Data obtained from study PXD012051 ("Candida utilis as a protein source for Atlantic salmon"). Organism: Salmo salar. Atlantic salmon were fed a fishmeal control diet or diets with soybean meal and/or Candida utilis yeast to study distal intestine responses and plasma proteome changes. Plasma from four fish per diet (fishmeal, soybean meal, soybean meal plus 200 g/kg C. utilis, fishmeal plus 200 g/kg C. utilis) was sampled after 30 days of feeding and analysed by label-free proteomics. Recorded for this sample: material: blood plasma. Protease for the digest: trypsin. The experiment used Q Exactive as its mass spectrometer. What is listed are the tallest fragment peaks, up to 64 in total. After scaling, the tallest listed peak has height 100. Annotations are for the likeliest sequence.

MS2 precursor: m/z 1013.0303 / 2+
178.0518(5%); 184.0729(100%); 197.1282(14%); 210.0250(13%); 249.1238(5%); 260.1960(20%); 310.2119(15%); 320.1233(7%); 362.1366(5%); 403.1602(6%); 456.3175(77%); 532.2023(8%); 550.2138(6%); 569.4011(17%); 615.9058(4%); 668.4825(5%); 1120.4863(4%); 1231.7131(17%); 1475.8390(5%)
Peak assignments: 260.1960 -> y2+; 456.3175 -> y4+; 569.4011 -> y5+; 1231.7131 -> y11+; 1475.8390 -> y13+; 320.1233 -> b3+; 550.2138 -> b5+; 403.1602 -> b4-H2O+; 532.2023 -> b5-H2O+; 197.1282 -> internal PV; 249.1238 -> internal FT; 310.2119 -> internal VLP; 362.1366 -> internal TEM
Possible sequences:
#1 DGFTEMLGDLFMVLPVIK, 0.90
Calculated mass: 2024.0363 Da
Share of listed intensity explained: 61%
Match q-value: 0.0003
Measured neutral mass: 2024.046 Da